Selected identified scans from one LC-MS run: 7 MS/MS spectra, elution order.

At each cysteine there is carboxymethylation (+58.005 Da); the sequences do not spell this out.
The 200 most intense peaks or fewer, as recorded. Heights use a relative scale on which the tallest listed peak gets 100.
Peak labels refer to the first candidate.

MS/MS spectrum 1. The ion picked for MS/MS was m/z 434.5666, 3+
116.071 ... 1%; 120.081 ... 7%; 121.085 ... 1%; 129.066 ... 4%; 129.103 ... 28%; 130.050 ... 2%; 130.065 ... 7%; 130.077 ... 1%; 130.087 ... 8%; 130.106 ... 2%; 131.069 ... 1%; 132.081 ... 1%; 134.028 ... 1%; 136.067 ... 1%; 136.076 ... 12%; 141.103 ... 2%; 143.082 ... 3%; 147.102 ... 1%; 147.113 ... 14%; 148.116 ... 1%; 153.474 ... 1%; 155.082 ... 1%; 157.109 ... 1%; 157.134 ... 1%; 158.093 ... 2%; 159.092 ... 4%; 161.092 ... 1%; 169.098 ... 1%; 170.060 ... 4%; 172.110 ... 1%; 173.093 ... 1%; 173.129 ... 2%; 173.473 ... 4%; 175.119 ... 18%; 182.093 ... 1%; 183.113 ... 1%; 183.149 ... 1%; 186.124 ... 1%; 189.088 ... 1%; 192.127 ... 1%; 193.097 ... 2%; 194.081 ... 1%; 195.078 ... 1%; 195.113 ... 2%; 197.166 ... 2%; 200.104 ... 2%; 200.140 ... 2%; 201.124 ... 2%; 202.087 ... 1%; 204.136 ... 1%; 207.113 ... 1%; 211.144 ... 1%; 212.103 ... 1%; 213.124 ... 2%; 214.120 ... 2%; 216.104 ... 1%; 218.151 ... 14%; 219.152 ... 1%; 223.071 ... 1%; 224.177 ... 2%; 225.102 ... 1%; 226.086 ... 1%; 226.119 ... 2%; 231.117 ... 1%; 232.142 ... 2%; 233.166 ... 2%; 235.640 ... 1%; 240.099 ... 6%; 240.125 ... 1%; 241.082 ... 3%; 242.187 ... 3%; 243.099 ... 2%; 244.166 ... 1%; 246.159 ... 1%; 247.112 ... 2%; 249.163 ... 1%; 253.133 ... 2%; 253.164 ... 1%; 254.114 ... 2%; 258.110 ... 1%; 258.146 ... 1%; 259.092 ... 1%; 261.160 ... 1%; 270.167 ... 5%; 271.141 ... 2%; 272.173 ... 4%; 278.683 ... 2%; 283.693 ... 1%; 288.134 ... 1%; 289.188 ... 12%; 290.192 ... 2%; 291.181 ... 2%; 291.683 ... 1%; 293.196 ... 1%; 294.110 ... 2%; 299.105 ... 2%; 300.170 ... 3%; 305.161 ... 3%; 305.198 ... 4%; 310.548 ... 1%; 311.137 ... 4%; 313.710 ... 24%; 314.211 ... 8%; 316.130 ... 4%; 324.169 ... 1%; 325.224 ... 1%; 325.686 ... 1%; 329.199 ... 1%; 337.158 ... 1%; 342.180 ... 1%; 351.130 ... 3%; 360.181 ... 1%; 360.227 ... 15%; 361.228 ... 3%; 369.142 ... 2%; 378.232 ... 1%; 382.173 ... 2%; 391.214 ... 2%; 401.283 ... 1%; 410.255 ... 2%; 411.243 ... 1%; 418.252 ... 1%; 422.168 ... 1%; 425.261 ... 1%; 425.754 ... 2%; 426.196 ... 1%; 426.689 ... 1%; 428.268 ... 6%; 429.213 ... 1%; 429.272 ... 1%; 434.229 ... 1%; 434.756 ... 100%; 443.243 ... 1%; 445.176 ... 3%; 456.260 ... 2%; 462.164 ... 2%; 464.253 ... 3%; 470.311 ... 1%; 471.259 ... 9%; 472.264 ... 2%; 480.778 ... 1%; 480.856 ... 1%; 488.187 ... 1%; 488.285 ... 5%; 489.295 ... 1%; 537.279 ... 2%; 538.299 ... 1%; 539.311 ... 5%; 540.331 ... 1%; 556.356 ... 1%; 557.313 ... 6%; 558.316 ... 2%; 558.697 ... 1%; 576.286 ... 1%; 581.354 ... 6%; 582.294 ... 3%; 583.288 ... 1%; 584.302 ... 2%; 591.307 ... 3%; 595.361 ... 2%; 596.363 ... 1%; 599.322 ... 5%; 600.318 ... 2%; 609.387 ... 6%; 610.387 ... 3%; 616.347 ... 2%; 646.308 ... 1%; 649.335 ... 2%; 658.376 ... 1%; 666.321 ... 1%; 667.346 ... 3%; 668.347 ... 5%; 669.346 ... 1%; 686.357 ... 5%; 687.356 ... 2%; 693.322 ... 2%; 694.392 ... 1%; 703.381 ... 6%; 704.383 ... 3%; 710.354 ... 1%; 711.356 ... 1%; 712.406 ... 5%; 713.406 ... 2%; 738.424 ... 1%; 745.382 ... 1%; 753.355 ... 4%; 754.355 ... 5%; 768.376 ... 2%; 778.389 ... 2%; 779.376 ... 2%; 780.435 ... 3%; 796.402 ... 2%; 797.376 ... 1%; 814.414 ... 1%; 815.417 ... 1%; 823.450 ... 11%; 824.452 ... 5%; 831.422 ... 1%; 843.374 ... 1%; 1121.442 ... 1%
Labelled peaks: 147.11 y1 +K | 218.15 y2 +A | 289.19 y3 +A | 360.23 y4 +A | 488.29 y5 +Q | 616.35 y6 +Q | 745.38 y7 +E | 242.19 b2 +KL | 428.27 b3 +W | 557.31 b4 +E | 686.36 b5 +E | 814.41 b6 +Q | 129.10 y1-H2O | 130.09 y1-NH3 | 200.14 y2-H2O | 201.12 y2-NH3 | 471.26 y5-NH3 | 599.32 y6-NH3 | 224.18 b2-H2O | 410.26 b3-H2O | 411.24 b3-NH3 | 668.35 b5-H2O | 796.40 b6-H2O | 797.38 b6-NH3 | 214.12 int AAA | 271.14 int QAA | 342.18 int QAAA | 429.21 int LWE | 445.18 int WEE | 159.09 immonium W | 148.12 y1 iso1 | 219.15 y2 iso1 | 290.19 y3 iso1 | 361.23 y4 iso1 | 429.27 b3 iso1 | 472.26 y5-NH3 iso1 | 558.32 b4 iso1 | 669.35 b5-H2O iso1 | 687.36 b5 iso1 | 815.42 b6 iso1
Top hit: KLWEEQQAAAK
Estimated confidence: 99%
Modifications: none | Elemental formula: C58H92N16O18 | Calculated monoisotopic mass: 1300.6776 Da | Share of listed intensity explained: 28% | Organism: Mus musculus | Order not shown by the fragments: K1-L2

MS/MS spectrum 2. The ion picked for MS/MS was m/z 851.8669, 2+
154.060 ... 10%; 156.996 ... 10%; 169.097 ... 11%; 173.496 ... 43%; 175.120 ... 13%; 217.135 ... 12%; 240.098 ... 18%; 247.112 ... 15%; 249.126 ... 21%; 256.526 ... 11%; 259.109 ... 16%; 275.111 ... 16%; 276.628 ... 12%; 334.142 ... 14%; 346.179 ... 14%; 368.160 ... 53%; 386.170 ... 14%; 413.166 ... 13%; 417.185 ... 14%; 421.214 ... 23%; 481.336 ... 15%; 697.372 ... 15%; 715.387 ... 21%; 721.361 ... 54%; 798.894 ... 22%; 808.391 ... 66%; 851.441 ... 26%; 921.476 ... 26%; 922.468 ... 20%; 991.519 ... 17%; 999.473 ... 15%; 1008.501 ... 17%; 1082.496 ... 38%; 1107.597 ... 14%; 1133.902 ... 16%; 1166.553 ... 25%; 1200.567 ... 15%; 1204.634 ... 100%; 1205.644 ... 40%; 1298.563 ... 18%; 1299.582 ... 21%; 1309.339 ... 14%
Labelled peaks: 721.36 y6 | 808.39 y7 +S | 921.48 y8 +I | 1082.50 y9 +C | 1298.56 y11 +SE | 334.14 b3 +EFG | 259.11 b2-H2O | 249.13 a2
Top hit: EFGASECISPQDFSK
Estimated confidence: 90%
Modifications: only the fixed ones | Elemental formula: C73H107N17O28S | Calculated monoisotopic mass: 1701.7192 Da | Share of listed intensity explained: 26% | Organism: Mus musculus | Order not shown by the fragments: E1-G3, S5-E6, P10-K15

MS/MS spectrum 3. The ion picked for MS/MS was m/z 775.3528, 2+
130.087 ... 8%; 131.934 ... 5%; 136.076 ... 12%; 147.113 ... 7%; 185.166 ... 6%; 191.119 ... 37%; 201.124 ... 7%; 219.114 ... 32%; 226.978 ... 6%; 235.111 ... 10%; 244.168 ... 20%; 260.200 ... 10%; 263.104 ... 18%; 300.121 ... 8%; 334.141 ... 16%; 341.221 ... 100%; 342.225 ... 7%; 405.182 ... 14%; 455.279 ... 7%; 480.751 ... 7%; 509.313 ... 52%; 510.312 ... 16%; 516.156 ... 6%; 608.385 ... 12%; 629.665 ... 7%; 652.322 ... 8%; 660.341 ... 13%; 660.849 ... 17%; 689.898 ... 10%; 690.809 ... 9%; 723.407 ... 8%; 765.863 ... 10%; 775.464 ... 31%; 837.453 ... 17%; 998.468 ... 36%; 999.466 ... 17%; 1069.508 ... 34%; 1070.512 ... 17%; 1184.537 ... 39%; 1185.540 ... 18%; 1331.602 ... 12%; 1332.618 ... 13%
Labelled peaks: 147.11 y1 +K | 244.17 y2 +P | 341.22 y3 +P | 509.31 y5 +PA | 608.39 y6 +V | 723.41 y7 +D | 837.45 y8 +N | 998.47 y9 +C | 1069.51 y10 +A | 1184.54 y11 +D | 1331.60 y12 +F | 219.11 b2 +FA | 130.09 y1-NH3 | 191.12 a2 | 235.11 int FD-CO | 263.10 int FD | 334.14 int AFD | 405.18 int AFDA | 342.23 y3 iso1 | 510.31 y5 iso1 | 999.47 y9 iso1 | 1070.51 y10 iso1 | 1185.54 y11 iso1
Top hit: FAFDACNDVPAPPK
Estimated confidence: 99%
Modifications: only the fixed ones | Elemental formula: C70H100N16O22S | Calculated monoisotopic mass: 1548.6919 Da | Share of listed intensity explained: 74% | Order not shown by the fragments: F1-A2, P10-A11

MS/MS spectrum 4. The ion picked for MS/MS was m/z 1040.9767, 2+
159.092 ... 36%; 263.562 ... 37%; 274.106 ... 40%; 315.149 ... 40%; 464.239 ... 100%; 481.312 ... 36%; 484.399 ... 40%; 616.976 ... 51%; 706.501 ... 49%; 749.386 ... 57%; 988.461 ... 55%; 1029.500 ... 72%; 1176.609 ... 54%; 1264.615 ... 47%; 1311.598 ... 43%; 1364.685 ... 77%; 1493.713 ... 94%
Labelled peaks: 464.24 y4 | 749.39 y6 +WV | 1176.61 y10 | 1364.69 y12 +TS | 1493.71 y13 +E | 274.11 b3 +SGE | 988.46 y17-H2O++ | 315.15 int WQ | 159.09 immonium W
Top hit: SGEWQETSGEIQWVSTEK
Estimated confidence: 90%
Modifications: none | Elemental formula: C90H133N23O34 | Calculated monoisotopic mass: 2079.9385 Da | Share of listed intensity explained: 60% | Organism: Mus musculus | Order not shown by the fragments: S1-E3, W4-Q5, T7-S8, G9-Q12, W13-V14, S15-K18

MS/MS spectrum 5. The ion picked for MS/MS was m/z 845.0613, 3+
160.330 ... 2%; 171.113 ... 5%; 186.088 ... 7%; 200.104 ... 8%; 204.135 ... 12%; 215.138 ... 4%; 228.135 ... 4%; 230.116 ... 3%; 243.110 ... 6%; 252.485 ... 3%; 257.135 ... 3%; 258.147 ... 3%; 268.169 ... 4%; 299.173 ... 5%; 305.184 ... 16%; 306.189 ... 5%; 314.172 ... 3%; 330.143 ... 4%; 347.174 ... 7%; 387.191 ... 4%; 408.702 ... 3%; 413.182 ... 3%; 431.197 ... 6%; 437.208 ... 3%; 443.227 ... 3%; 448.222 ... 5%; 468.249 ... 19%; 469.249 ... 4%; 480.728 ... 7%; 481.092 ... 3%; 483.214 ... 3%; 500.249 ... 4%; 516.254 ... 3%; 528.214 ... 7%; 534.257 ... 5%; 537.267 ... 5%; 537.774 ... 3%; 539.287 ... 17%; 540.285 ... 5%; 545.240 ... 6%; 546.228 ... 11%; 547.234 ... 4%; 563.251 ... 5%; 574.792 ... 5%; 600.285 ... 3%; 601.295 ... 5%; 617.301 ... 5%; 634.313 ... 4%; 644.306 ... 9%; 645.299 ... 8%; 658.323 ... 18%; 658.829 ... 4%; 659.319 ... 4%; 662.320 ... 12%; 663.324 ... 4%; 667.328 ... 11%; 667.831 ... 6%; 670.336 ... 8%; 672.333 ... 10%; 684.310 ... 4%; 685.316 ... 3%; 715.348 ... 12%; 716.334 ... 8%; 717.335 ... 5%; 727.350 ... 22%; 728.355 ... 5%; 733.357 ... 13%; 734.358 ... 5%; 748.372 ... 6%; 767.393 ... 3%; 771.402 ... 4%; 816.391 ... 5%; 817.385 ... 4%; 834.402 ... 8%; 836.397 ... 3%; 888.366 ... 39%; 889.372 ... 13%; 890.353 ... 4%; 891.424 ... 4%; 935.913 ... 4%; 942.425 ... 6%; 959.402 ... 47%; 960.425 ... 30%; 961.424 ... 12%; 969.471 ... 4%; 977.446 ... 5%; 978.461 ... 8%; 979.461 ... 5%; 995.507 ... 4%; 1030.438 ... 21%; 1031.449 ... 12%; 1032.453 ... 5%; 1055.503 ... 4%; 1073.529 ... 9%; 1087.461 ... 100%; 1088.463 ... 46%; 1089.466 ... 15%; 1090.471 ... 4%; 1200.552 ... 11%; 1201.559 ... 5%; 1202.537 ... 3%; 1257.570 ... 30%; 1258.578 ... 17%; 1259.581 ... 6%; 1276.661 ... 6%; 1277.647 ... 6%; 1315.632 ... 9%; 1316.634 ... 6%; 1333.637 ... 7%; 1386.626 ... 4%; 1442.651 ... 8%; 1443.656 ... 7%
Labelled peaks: 204.14 y2 +GK | 305.18 y3 +T | 468.25 y4 +Y | 539.29 y5 +A | 727.35 y7 +GM | 888.37 y8 +C | 959.40 y9 +A | 1030.44 y10 +A | 1087.46 y11 +G | 1200.55 y12 +L | 1257.57 y13 +G | 1442.65 y15 +GQ | 200.10 b2 +QA | 347.17 b3 +F | 448.22 b4 +T | 563.25 b5 +D | 662.32 b6 +V | 733.36 b7 +A | 834.40 b8 +T | 891.42 b9 +G | 978.46 b10 +S | 1333.64 b14 | 684.31 y14-H2O++ | 330.14 b3-NH3 | 431.20 b4-NH3 | 545.24 b5-H2O | 546.23 b5-NH3 | 644.31 b6-H2O | 645.30 b6-NH3 | 715.35 b7-H2O | 716.33 b7-NH3 | 816.39 b8-H2O | 1073.53 b11-H2O | 1315.63 b14-H2O | 171.11 int VA | 186.09 int GQ | 228.14 int GLG | 230.12 int ATG | 243.11 int GQG | 258.15 int GSL | 299.17 int LGQ | 387.19 int TDVA | 306.19 y3 iso1 | 469.25 y4 iso1 | 540.29 y5 iso1 | 547.23 b5-NH3 iso1 | 663.32 b6 iso1 | 717.34 b7-NH3 iso1 | 728.36 y7 iso1 | 734.36 b7 iso1 | 889.37 y8 iso1 | 979.46 b10 iso1 | 1031.45 y10 iso1 | 1032.45 y10 iso2 | 1088.46 y11 iso1 | 1089.47 y11 iso2 | 1090.47 y11 iso3 | 1201.56 y12 iso1 | 1258.58 y13 iso1 | 1259.58 y13 iso2 | 1316.63 b14-H2O iso1 | 1443.66 y15 iso1
Top hit: QAFTDVATGSLGQGLGAACGMAYTGK
Estimated confidence: 99%
Modifications: only the fixed ones | Elemental formula: C107H169N29O38S2 | Calculated monoisotopic mass: 2532.1625 Da | Share of listed intensity explained: 73% | Organism: Mus musculus | Order not shown by the fragments: Q1-A2, G12-Q13, G20-M21, G25-K26

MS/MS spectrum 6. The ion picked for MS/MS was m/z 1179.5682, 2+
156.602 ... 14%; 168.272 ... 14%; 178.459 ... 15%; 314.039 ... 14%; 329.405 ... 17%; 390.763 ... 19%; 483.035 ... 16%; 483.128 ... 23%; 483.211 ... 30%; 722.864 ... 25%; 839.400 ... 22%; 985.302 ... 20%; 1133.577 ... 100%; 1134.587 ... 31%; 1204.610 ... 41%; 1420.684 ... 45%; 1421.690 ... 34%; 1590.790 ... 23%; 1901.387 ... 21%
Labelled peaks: 1133.58 y9 | 1204.61 y10 +A | 1420.68 y12 +TD | 1590.79 y14 +AV | 839.40 b8 | 1134.59 y9 iso1 | 1421.69 y12 iso1
Top hit: ALYEGYAAVTDAPPECFLTLR
Estimated confidence: 90%
Modifications: only the fixed ones | Elemental formula: C107H160N24O34S | Calculated monoisotopic mass: 2357.1249 Da | Share of listed intensity explained: 56% | Organism: Mus musculus | Order not shown by the fragments: A1-A7, T10-D11, P13-R21

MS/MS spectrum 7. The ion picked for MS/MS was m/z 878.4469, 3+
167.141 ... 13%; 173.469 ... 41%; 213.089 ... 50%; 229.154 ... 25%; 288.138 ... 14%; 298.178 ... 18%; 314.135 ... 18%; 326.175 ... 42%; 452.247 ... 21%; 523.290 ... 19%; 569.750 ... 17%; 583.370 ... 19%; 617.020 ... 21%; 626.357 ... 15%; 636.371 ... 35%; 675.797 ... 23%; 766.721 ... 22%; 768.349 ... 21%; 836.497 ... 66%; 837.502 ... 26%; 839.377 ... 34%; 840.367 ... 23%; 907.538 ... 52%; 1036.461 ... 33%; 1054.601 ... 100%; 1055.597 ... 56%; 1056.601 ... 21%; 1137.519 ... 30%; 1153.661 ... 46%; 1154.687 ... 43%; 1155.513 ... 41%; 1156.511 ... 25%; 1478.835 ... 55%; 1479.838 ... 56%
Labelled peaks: 452.25 y4 | 523.29 y5 +A | 636.37 y6 +L | 836.50 y8 +SI | 907.54 y9 +A | 1054.60 y10 +F | 1153.66 y11 +V | 1478.84 y14 +PDI | 768.35 b7 | 839.38 b8 +A | 1155.51 b11 +SQT | 1036.46 b10-H2O | 1137.52 b11-H2O | 569.75 b11-NH3++ | 675.80 b13-NH3++ | 213.09 int PD | 314.14 int TPD | 326.18 int PDI | 837.50 y8 iso1 | 1055.60 y10 iso1 | 1056.60 y10 iso2 | 1156.51 b11 iso1 | 1479.84 y14 iso1
Top hit: GIHCAIDASQTPDIVFASILAAFSK
Estimated confidence: 90%
Modifications: only the fixed ones | Elemental formula: C118H185N29O37S | Calculated monoisotopic mass: 2632.3207 Da | Share of listed intensity explained: 78% | Organism: Mus musculus | Order not shown by the fragments: G1-D7, S9-T11, P12-I14, S18-I19, A22-K25

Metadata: The sample is from Mus musculus. Cleaved with trypsin. Mass spectrometer used: Orbitrap Fusion.